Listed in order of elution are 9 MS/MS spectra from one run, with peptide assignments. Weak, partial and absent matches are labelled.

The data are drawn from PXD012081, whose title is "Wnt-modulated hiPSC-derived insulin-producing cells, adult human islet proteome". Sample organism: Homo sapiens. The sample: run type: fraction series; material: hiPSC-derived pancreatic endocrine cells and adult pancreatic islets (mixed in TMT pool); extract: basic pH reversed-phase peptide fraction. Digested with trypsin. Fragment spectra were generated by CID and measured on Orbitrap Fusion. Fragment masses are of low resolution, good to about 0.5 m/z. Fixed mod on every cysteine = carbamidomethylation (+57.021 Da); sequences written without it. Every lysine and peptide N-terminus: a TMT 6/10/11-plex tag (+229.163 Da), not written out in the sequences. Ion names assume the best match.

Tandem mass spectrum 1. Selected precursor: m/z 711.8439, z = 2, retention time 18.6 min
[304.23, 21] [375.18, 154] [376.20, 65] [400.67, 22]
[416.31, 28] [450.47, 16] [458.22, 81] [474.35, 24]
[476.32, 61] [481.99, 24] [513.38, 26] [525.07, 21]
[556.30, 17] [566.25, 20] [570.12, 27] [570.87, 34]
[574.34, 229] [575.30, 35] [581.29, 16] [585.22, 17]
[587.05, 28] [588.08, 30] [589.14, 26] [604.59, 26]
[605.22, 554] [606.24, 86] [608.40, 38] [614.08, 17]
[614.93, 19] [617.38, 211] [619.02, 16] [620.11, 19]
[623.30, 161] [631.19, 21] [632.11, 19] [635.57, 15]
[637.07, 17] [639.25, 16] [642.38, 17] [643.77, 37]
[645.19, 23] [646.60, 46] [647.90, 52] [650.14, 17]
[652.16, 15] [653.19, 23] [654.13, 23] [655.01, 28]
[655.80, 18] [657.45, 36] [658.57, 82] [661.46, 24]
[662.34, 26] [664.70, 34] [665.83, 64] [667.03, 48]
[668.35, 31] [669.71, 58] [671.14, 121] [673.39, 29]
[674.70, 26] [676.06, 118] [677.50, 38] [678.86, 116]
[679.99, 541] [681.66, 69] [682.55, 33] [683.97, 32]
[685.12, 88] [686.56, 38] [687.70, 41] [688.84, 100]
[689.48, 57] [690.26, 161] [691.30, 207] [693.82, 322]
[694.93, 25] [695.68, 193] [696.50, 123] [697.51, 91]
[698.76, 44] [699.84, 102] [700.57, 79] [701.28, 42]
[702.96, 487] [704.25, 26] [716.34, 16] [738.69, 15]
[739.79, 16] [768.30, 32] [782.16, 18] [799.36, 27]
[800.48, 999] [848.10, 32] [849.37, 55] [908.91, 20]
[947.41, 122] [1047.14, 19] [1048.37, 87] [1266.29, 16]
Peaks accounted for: -
What it could be: unknown

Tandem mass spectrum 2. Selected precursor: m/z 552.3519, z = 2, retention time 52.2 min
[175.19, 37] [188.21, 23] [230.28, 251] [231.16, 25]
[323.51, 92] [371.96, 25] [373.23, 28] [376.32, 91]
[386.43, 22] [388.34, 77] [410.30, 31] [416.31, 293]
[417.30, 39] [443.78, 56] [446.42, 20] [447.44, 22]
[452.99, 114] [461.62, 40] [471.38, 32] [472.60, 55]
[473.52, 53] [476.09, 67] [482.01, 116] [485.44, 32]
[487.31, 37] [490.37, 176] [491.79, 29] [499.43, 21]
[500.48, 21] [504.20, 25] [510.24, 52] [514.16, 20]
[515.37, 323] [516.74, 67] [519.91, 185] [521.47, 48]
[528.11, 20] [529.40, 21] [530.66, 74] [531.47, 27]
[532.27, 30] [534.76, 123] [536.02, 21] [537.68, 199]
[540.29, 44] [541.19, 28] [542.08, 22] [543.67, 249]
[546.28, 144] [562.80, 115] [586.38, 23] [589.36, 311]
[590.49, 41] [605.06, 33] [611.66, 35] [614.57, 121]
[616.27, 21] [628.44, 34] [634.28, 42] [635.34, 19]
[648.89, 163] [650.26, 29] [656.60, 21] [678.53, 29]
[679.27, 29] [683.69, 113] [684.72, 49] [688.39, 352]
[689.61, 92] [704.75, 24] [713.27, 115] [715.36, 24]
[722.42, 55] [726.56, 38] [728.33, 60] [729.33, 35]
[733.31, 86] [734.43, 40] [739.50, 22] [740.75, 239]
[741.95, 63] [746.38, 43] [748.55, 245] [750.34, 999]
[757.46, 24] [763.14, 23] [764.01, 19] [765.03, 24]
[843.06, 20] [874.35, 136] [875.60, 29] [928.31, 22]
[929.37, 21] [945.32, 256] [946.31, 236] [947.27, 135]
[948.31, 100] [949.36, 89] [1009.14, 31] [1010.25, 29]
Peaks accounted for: -
What it could be: unknown

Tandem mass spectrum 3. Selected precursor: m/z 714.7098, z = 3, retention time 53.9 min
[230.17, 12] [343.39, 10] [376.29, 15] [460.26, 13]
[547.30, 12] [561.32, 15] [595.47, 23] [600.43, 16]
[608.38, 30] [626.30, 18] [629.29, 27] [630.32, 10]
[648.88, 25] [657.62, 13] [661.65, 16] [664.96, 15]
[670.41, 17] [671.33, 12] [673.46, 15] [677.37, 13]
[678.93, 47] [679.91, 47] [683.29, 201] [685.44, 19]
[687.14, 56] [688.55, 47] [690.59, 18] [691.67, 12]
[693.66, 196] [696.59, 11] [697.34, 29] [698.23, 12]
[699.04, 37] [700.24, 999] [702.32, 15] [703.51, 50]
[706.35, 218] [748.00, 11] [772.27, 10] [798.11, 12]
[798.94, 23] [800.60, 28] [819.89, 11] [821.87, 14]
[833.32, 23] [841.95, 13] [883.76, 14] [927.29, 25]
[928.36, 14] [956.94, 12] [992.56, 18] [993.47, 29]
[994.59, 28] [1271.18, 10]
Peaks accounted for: 927.29 = y9; 687.14 = y13^2; 928.36 = y9+i
What it could be: {"AAEVVASAMRPGPESPSTR": "90%"}
Monoisotopic mass: 2141.1102 Da
Share of listed intensity explained: 4%
Bond coverage: 2 of 18
Residues whose order the peaks leave open: A1-A6, S7-R10, P11-R19

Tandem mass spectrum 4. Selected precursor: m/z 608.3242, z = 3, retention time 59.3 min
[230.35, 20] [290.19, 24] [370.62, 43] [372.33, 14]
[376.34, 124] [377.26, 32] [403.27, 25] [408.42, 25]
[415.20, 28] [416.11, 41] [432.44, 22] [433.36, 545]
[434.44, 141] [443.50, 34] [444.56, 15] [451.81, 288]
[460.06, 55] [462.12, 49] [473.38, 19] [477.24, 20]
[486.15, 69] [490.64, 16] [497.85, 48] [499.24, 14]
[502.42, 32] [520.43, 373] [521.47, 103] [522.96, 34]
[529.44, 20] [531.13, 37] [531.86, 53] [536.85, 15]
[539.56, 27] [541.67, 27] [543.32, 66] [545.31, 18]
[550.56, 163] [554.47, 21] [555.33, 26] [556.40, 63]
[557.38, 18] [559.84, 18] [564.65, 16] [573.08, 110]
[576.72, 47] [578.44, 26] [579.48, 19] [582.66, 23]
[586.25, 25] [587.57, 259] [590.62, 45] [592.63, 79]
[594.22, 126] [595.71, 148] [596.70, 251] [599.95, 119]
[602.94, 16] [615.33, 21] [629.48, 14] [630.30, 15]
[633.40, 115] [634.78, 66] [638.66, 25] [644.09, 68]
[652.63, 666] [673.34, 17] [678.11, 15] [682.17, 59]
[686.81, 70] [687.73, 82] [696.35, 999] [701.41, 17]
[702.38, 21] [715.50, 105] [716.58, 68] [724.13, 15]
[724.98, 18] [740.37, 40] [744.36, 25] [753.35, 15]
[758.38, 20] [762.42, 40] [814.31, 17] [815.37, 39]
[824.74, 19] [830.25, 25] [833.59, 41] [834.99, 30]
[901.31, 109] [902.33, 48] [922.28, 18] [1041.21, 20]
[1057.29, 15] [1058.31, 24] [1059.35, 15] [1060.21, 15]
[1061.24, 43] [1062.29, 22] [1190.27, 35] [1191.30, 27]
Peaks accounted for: 376.34 = y1 +K; 433.36 = y2 +G; 520.43 = y3 +S; 633.40 = y4 +L; 554.47 = y8^2; 556.40 = b4; 901.31 = b7 +CNA; 595.71 = b9^2 +CE; 652.63 = b10^2 +L; 502.42 = y3-H2O; 715.50 = b12-H2O^2; 377.26 = y1+i; 434.44 = y2+i; 521.47 = y3+i; 557.38 = b4+i; 902.33 = b7+i
What it could be: {"AAALCNACELSGK": "99%"}
Monoisotopic mass: 1821.9483 Da
Share of listed intensity explained: 36%
Bond coverage: 7 of 12
Residues whose order the peaks leave open: A1-L4, N6-A7, C8-E9

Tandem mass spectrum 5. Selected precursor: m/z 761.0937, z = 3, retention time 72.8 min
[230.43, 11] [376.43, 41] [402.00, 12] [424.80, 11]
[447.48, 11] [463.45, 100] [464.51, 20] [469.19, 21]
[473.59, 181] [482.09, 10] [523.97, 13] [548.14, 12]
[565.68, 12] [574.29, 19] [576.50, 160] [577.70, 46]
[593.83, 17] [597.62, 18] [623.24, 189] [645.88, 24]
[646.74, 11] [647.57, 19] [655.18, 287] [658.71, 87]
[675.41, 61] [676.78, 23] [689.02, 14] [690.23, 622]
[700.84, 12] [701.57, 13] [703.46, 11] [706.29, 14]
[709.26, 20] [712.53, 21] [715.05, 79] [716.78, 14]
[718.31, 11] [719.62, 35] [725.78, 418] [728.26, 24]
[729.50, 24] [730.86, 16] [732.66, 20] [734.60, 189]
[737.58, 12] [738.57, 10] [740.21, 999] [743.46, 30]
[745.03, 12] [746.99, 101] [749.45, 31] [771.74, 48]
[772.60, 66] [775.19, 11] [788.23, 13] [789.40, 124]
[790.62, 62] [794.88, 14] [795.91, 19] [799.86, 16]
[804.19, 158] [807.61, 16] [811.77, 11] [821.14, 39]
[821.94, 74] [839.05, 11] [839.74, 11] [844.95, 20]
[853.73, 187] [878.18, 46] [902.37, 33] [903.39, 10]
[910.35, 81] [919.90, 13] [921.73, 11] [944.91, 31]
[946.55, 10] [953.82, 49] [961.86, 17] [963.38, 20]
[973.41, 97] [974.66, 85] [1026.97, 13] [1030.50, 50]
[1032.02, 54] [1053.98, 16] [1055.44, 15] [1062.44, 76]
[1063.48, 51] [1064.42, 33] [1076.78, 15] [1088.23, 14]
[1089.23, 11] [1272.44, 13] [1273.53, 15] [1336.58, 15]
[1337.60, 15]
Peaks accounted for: 376.43 = y1 +K; 463.45 = y2 +S; 576.50 = y3 +L; 675.41 = y4 +V; 789.40 = y5 +N; 973.41 = y7 +AI; 473.59 = b4^2; 655.18 = b7^2 +TM[Oxidation]D; 690.23 = b8^2 +A; 746.99 = b9^2 +I; 804.19 = b10^2 +N; 853.73 = b11^2 +V; 910.35 = b12^2 +L; 772.60 = y5-NH3; 645.88 = b7-H2O^2; 464.51 = y2+i; 577.70 = y3+i
What it could be: {"ENKDTM[Oxidation]DAINVLSK": "99%"}
Monoisotopic mass: 2280.2604 Da
Share of listed intensity explained: 39%
Bond coverage: 8 of 13
Residues whose order the peaks leave open: E1-D4, T5-D7

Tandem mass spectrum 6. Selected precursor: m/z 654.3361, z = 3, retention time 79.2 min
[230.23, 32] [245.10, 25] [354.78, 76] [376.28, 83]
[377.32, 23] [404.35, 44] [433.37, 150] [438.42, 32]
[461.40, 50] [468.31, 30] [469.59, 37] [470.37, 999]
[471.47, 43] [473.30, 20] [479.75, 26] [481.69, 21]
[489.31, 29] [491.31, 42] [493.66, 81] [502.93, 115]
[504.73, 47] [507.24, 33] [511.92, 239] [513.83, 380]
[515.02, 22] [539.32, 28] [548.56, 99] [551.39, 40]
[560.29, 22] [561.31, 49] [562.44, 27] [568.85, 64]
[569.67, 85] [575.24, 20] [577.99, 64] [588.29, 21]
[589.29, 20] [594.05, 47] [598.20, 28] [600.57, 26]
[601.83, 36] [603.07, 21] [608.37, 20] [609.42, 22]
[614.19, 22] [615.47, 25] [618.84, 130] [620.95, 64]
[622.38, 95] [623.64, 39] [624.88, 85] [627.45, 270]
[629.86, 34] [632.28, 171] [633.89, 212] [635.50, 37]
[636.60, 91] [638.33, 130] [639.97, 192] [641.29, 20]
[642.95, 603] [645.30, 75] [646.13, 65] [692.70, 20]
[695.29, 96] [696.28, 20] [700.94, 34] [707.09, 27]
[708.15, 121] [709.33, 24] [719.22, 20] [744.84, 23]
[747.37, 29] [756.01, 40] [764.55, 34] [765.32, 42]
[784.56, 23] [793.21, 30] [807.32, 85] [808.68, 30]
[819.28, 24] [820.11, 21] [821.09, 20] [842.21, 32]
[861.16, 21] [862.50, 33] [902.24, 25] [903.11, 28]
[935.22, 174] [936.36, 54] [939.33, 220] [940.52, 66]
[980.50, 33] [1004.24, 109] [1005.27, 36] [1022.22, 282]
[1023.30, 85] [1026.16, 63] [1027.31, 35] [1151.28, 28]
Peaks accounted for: -
What it could be: unknown

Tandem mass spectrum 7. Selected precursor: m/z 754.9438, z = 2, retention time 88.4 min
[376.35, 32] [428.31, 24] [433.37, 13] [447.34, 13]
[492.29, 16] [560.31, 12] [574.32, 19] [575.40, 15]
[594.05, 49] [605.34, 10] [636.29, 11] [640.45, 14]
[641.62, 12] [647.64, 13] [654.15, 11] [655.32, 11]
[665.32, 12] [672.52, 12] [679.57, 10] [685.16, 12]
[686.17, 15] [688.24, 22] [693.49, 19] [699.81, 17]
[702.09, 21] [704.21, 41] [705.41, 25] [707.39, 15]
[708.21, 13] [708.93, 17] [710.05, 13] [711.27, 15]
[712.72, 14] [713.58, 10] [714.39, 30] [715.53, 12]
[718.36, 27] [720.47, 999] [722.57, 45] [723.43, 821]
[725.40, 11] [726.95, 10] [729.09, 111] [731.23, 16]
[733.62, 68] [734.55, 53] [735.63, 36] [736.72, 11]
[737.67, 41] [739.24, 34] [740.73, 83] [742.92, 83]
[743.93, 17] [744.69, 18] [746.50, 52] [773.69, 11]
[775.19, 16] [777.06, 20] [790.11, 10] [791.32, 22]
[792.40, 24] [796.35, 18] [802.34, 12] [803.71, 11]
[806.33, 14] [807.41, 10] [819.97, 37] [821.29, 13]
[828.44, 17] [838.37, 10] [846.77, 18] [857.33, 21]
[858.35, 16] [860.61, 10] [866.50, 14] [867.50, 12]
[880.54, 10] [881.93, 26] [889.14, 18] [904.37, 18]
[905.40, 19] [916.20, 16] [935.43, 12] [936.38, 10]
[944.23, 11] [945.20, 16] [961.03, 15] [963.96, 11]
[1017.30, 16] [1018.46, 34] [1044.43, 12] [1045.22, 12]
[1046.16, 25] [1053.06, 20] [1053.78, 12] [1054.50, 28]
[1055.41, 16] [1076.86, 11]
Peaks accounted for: 376.35 = y1 +K; 791.32 = y6; 718.36 = b4
What it could be: {"M[Oxidation]DIISGTLGK": "90%"}
Monoisotopic mass: 1507.8686 Da
Share of listed intensity explained: 2%
Bond coverage: 2 of 9
Residues whose order the peaks leave open: M1-I4, S5-G9

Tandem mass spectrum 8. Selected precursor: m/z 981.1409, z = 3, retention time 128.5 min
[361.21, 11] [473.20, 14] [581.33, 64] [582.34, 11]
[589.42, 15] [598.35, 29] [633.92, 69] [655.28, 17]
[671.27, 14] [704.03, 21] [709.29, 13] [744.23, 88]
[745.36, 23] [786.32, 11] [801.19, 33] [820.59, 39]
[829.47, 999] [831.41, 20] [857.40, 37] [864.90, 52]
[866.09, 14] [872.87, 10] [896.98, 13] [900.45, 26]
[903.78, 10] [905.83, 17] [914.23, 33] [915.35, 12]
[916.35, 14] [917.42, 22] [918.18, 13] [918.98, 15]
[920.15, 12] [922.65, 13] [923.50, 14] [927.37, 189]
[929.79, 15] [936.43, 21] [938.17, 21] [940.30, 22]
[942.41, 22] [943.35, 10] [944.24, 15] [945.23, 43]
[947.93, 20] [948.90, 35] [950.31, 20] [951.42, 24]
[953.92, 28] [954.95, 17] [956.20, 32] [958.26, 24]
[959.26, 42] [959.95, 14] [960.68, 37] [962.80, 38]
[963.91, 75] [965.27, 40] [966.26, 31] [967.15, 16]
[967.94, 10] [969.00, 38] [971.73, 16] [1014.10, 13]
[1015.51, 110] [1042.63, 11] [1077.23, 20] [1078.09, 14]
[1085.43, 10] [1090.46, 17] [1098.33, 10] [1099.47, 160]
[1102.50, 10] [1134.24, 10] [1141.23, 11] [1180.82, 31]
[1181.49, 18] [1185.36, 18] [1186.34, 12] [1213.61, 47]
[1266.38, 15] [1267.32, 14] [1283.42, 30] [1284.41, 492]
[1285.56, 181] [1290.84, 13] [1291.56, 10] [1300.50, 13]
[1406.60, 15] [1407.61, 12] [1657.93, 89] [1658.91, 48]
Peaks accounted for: 581.33 = y5; 744.23 = y6 +Y; 857.40 = y7 +I; 1657.93 = y14; 829.47 = y14^2; 864.90 = y15^2 +A; 963.91 = y17^2 +PT; 900.45 = b6; 1015.51 = b7 +D; 1213.61 = b9 +PT; 1099.47 = b18^2; 820.59 = y14-H2O^2; 582.34 = y5+i; 745.36 = y6+i; 1658.91 = y14+i
What it could be: {"IQEADNDPTAPPYDSIQIYGYEGR": "99%"}
Monoisotopic mass: 2940.3980 Da
Share of listed intensity explained: 45%
Bond coverage: 7 of 23
Residues whose order the peaks leave open: I1-N6, P8-T9, P11-Q17, G20-R24

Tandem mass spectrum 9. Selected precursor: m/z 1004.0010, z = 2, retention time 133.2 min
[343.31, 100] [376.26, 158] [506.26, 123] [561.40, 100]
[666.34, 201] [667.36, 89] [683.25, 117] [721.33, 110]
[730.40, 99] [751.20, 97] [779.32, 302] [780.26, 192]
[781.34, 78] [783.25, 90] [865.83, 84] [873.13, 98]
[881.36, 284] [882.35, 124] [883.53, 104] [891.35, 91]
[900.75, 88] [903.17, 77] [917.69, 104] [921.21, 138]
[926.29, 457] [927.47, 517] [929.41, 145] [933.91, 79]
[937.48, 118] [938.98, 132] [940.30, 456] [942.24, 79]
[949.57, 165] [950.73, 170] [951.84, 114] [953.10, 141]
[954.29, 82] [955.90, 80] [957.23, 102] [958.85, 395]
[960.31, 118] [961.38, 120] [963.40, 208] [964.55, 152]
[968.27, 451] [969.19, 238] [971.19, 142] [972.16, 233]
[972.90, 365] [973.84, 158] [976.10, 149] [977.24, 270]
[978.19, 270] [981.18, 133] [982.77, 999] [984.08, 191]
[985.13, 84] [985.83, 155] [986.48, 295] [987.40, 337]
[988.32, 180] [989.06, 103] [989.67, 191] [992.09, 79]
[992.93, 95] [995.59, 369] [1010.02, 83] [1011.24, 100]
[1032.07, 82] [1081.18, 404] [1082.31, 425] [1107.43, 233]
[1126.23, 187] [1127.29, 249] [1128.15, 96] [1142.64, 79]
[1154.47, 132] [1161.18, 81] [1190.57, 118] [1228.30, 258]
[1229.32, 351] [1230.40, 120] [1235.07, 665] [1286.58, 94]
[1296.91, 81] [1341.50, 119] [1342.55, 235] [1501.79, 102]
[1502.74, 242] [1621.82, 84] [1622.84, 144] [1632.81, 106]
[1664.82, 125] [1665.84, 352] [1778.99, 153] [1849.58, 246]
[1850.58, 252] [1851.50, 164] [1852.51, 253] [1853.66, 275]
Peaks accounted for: 376.26 = y1 +K; 561.40 = y3 +GQ; 721.33 = y4 +C; 881.36 = y5 +C; 1081.18 = y7 +AE; 1228.30 = y8 +F; 1341.50 = y9 +L; 343.31 = b1 +L; 506.26 = b2 +Y; 666.34 = b3 +C; 779.32 = b4 +L; 926.29 = b5 +F; 1126.23 = b7 +AE; 1286.58 = b8 +C; 992.09 = y6-H2O; 751.20 = a4 or y10^2; 667.36 = b3+i; 780.26 = b4+i; 882.35 = y5+i
What it could be: {"LYCLFAECCGQK": "90%"}
Monoisotopic mass: 2005.9830 Da
Share of listed intensity explained: 18%
Bond coverage: 9 of 11
Residues whose order the peaks leave open: A6-E7, G10-Q11